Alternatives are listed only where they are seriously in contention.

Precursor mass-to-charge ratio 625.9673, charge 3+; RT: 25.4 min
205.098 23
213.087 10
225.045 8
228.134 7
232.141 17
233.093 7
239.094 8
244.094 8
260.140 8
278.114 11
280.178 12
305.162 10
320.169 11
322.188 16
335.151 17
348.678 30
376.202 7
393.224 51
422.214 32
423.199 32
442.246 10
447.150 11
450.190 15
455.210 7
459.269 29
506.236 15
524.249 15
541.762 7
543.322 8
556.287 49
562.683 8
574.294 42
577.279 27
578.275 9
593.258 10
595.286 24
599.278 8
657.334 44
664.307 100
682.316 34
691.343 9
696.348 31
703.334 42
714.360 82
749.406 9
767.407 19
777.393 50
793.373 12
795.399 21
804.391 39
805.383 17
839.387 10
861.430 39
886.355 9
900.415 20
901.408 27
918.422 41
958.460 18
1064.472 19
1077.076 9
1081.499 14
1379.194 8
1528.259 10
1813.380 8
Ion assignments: [(232.141, "y2 +GR"), (459.269, "y4 +QV"), (574.294, "y5 +D"), (703.334, "y6 +E"), (804.391, "y7 +T"), (918.422, "y8 +N"), (1081.499, "y9 +Y"), (423.199, "b3 +[Carbamidomethyl]-HID"), (524.249, "b4 +T"), (595.286, "b5 +A"), (682.316, "b6 +S"), (795.399, "b7 +I"), (958.460, "b8 +Y"), (442.246, "y4-NH3"), (556.287, "y5-H2O"), (900.415, "y8-H2O"), (901.408, "y8-NH3"), (1064.472, "y9-NH3"), (506.236, "b4-H2O"), (577.279, "b5-H2O"), (664.307, "b6-H2O"), (777.393, "b7-H2O"), (578.275, "b10-H2O^2"), (280.178, "a2"), (767.407, "a7"), (228.134, "QV internal"), (244.094, "DQ internal"), (278.114, "YN internal")]
Candidates:
1. [Carbamidomethyl]-HIDTASIYNTEDQVGR	very low, 35%
2. H[Carbamidomethyl]IDTASIYNTEDQVGR	very low, 20%
3. HID[Carbamidomethyl]TASIYNTEDQVGR	very low, 15%
Same sequence; the site is what is uncertain.
Observed mass: 1874.880 Da

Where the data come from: The sample originates from Galleria mellonella. Enzymatic digestion was performed using trypsin. Instrument = Q Exactive HF.